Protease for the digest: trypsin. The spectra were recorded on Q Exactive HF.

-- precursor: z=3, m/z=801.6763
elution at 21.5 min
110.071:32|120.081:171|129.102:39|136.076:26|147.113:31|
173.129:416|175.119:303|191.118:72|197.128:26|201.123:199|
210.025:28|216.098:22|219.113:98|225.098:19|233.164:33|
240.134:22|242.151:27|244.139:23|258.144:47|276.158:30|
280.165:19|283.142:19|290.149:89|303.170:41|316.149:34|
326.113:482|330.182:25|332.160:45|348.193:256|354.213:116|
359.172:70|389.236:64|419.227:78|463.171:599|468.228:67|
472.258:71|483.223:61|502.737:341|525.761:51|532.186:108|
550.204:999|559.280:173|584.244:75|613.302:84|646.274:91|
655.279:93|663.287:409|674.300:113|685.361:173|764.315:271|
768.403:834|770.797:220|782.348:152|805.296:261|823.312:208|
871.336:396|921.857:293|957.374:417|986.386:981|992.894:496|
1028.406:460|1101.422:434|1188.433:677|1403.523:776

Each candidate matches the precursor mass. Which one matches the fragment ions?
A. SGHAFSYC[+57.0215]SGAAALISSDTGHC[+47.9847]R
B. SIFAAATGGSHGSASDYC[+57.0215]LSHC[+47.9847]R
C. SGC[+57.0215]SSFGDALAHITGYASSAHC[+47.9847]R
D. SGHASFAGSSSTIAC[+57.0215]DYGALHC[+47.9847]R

B
Matched b and y ions per candidate: 4 for A, 19 for B, 3 for C and 3 for D.

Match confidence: fairly high, 90%
Peak annotations:
- y1 +R, 175.119
- y2 +C[+47.9847], 326.113
- y3 +H, 463.171
- y4 +S, 550.204
- y5 +L, 663.287
- y6 +C[+57.0215], 823.312
- y7 +Y, 986.386
- y8 +D, 1101.422
- y9 +S, 1188.433
- y12 +GSA, 1403.523
- y13^2+ +H, 770.797
- y16^2+ +GGS, 871.336
- y17^2+ +T, 921.857
- y18^2+ +A, 957.374
- y19^2+ +A, 992.894
- y20^2+ +A, 1028.406
- b2 +SI, 201.123
- b3 +F, 348.193
- b4 +A, 419.227
- y4-H2O, 532.186
- y6-H2O, 805.296
- b3-H2O, 330.182
- b5-H2O, 472.258
- a2, 173.129
- int. FA-CO, 191.118
- int. TGG, 216.098
- int. FA, 219.113
- int. SH, 225.098
- int. FAA, 290.149
- immonium H, 110.071
- immonium F, 120.081
- immonium Y, 136.076